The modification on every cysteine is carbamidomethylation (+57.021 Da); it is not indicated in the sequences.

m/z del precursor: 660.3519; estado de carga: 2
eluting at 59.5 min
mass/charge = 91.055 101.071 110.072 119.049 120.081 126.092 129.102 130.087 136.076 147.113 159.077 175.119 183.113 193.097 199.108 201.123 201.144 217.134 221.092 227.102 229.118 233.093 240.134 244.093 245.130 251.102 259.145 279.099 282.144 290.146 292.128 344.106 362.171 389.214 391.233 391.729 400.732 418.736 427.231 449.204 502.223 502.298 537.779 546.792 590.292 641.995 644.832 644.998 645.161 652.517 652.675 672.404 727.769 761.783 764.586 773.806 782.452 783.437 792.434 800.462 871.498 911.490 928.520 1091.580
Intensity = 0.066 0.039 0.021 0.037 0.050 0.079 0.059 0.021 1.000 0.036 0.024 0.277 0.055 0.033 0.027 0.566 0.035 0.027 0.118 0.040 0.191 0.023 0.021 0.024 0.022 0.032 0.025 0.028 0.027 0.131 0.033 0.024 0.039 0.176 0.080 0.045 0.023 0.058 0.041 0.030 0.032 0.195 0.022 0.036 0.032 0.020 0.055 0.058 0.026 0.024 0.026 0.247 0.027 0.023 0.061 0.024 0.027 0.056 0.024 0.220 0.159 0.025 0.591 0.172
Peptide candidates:
#1 DLYGAQK(ac)IVDR (99%)
Molecular formula: C58H94N16O19; Theoretical neutral mass: 1318.6881 Da; Precursor mass error: +0.9 ppm; Protein match: Trifunctional enzyme subunit alpha, mitochondrial (HADHA, P40939); Observed mass: 1318.689 Da; Specificity: one end was not made by the enzyme; Order not fixed by the main ion series: D1-L2
What each peak is:
mz,ion
101.071,immonium Q
126.092,immonium K(ac)-NH3
136.076,immonium Y
175.119,y1
193.097,internal YG-CO
201.123,a2
221.092,internal YG
229.118,b2
290.146,y2
292.128,internal YGA
389.214,y3
391.729,y6-H2O 2+
400.732,y6 2+
427.231,internal GAQK(ac)
449.204,b4
502.298,y4
537.779,y9-NH3 2+
672.404,y5
782.452,y6-H2O
783.437,y6-NH3
800.462,y6
871.498,y7
911.490,y8-NH3
928.520,y8
1091.580,y9

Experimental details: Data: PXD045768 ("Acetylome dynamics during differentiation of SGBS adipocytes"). The sample originates from Homo sapiens. Experimental condition: strain: SGBS; material: differentiating adipocytes (cells); treatment: adipogenic differentiation; extract: acetyl-lysine immunoaffinity enriched peptides. Protease for the digest: trypsin. The instrument in this experiment was Q Exactive HF.